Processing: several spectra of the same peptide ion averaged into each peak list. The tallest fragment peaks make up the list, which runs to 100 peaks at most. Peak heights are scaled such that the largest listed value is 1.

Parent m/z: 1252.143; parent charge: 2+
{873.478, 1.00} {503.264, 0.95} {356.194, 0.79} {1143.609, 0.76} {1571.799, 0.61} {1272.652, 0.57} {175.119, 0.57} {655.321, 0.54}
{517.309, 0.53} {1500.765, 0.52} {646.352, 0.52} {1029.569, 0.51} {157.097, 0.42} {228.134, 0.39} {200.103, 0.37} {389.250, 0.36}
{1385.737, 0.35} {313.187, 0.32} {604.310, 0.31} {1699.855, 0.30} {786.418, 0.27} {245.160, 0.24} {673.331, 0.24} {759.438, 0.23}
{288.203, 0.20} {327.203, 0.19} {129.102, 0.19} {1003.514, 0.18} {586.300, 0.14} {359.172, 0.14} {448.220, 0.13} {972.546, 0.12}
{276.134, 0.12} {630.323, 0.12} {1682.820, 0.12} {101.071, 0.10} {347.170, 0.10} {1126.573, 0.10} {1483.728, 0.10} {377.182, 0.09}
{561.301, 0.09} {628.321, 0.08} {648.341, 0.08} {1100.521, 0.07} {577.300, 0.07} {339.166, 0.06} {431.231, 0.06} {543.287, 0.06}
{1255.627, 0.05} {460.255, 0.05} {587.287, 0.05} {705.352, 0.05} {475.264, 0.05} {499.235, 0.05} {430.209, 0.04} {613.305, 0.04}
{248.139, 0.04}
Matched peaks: 873.48 y7, 503.26 b4, 356.19 b3, 1143.61 y10, 1571.80 y14, 1272.65 y11, 175.12 y1, 517.31 y4, 1500.77 y13, 646.35 y5, 1029.57 y9, 157.10 b1, 228.13 b2, 200.10 internal AQ, 389.25 y3, 1385.74 y12, 313.19 internal LQA, 604.31 b5, 1699.86 y15, 673.33 b6-H2O, 759.44 y6, 288.20 y2, 327.20 internal VNL, 129.10 a1, 1003.51 b9, 586.30 b5-H2O, 359.17 internal QFT-H2O, 448.22 internal AQFT, 972.55 y8, 276.13 internal QF, 1682.82 y15-NH3, 101.07 immonium Q, 347.17 internal AQF, 1483.73 y13-NH3, 377.18 internal QFT, 339.17 b3-NH3, 1255.63 y11-NH3, 587.29 b5-NH3, 475.26 a4, 248.14 internal QF-CO
Suggested sequence: [Carbamyl]-LAQFTSLQADLENGVNLEQTIR - confident, 99%
Modified residues: carbamylation on the N-terminus
Monoisotopic mass: 2502.2714 Da
Intensity explained: 87%
Cleavages seen: 20 of 21
Order taken from the database: S6-L7

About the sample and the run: Source species: Escherichia coli. Spectra were acquired by HCD fragmentation.